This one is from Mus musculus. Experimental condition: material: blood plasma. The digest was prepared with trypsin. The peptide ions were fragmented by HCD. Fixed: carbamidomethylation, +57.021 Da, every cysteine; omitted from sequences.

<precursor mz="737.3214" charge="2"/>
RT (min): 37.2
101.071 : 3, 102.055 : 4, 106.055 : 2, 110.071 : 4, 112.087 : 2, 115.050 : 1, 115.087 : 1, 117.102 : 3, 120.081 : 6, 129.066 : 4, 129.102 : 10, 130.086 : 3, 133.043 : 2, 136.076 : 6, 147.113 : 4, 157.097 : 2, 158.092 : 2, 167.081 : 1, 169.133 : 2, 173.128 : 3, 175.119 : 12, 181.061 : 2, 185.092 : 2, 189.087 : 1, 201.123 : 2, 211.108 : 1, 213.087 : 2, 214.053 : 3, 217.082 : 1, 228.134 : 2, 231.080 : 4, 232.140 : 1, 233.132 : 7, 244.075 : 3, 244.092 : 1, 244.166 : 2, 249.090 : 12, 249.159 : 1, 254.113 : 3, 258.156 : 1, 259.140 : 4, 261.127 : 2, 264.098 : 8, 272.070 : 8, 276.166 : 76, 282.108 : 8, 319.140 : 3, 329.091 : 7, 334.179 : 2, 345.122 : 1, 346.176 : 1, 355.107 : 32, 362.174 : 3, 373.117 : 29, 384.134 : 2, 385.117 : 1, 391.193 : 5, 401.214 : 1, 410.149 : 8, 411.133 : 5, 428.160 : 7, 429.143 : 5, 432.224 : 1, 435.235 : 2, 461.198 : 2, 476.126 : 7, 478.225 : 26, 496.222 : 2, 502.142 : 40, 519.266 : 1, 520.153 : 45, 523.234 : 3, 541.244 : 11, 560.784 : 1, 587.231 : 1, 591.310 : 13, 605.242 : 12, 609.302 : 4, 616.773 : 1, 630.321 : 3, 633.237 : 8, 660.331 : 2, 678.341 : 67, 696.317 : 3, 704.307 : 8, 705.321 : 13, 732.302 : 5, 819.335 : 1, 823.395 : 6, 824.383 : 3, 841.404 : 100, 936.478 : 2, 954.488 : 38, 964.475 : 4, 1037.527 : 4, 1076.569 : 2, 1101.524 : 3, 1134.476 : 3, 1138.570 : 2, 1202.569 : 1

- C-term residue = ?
  R (arginine).

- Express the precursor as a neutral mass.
  Subtract 1.00728 from the m/z and multiply the result by 2: 1472.628 Da.

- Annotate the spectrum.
  175.12 (y(1) +R); 276.17 (y(2) +T); 391.19 (y(3) +D); 478.23 (y(4) +S); 591.31 (y(5) +I); 678.34 (y(6) +S); 841.40 (y(7) +Y); 954.49 (y(8) +I); 1101.52 (y(9) +M[+15.9949]); 1202.57 (y(10) +T); 272.07 (b(2) +[-17.0265]-QC); 373.12 (b(3) +T); 520.15 (b(4) +M[+15.9949]); 633.24 (b(5) +I); 158.09 (y(1)-NH3); 258.16 (y(2)-H2O); 259.14 (y(2)-NH3); 461.20 (y(4)-NH3); 660.33 (y(6)-H2O); 823.40 (y(7)-H2O); 824.38 (y(7)-NH3); 936.48 (y(8)-H2O); 1037.53 (y(9)-CH4SO); 1138.57 (y(10)-CH4SO); 355.11 (b(3)-H2O); 502.14 (b(4)-H2O); 732.30 (b(6)-CH4SO); 819.34 (b(7)-CH4SO); 1134.48 (b(10)-CH4SO); 244.08 (a(2)); 345.12 (a(3)); 605.24 (a(5)); 705.32 (prec-CH4SO++); 173.13 (int. SI-CO); 189.09 (int. DT-CO); 201.12 (int. SI); 217.08 (int. DT); 231.08 (int. TM[+15.9949]-H2O); 233.13 (int. M[+15.9949]I-CO); 249.09 (int. TM[+15.9949]); 261.13 (int. M[+15.9949]I); 362.17 (int. TM[+15.9949]I); 101.07 (imm. Q); 112.09 (imm. R-NH3); 133.04 (imm. C(cam)); 136.08 (imm. Y)

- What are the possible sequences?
  - [-17.0265]-QCTM[+15.9949]IYSISDTR: confident, 99%

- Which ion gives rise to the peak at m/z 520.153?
  The annotation at m/z 520.153 is b(4), which stands for the first 4 residues (QCTM), charge 1+.

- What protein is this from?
  Complement C5 (C5, P06684), residues 1508 to 1519.

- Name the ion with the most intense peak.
  The ion y(7) accounts for m/z 841.404: the last 7 residues (YSISDTR), charge 1+.